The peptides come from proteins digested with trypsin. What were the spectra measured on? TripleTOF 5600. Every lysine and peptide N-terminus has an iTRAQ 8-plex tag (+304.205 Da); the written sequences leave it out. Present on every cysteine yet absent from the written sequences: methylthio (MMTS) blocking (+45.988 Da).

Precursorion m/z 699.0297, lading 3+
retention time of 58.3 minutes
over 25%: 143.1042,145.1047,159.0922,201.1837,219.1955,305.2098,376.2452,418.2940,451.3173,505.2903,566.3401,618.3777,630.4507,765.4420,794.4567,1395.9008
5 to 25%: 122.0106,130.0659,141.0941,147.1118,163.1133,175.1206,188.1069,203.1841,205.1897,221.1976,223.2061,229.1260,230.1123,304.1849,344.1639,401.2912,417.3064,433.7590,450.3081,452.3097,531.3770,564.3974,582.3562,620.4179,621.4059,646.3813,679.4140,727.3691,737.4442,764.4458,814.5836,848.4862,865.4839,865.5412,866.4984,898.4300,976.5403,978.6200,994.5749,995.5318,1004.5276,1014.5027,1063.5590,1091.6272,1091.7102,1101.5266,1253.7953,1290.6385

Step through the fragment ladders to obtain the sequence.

With m/z 699.0297 and charge 3+, the precursor has a neutral mass of 2094.067 Da.

y ions: C-terminus first, starting mass water plus a proton (19.018):
y1 451.3173: +432.2995 = K(+304.21)
y2 566.3401: +115.0228 = D
y4 794.4567: +228.1166 = a gap consistent with D + L/I, or E + V
y5 865.4839: +71.0272 = A
y7 1101.5266: +236.0427 = a gap consistent with C(+45.99) + S
Last y -> MH+ (whole peptide): 993.55 = an open gap

b series, N-terminal end first, starting from the mass of a proton (1.007):
b1 376.2452: +375.2379 = A with the terminal +304.21
b2 505.2903: +129.0451 = E
b3 618.3777: +113.0874 = L/I
b4 765.4420: +147.0643 = F
b5 866.4984: +101.0564 = T

Given the precursor mass, the b ion at 866.4984 and the y ion at 1101.5266 break bonds that are 128.06 apart: Q

Combined: AELFTQ[gap 236.0427]A[gap 228.1166]DK. These steps give only the mass of each gap. I and L are not distinguished.

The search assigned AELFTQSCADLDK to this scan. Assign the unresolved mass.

SC(mmts) accounts for the 236.0427 gap (calc. 236.029).
DL accounts for the 228.1166 gap (calc. 228.111).
Its calculated mass is 2094.059 Da, and the precursor gives 2094.067.

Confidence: secure, 99%
Peak labels:
intact tag	305.2098
b1	376.2452
y1	451.3173
b2	505.2903
y2	566.3401
b3	618.3777
a4	737.4442
b4	765.4420
y4	794.4567
b5-H2O	848.4862
y5	865.4839
b5	866.4984
b6-H2O	976.5403
y6	1014.5027
b7-H2O	1063.5590
y7	1101.5266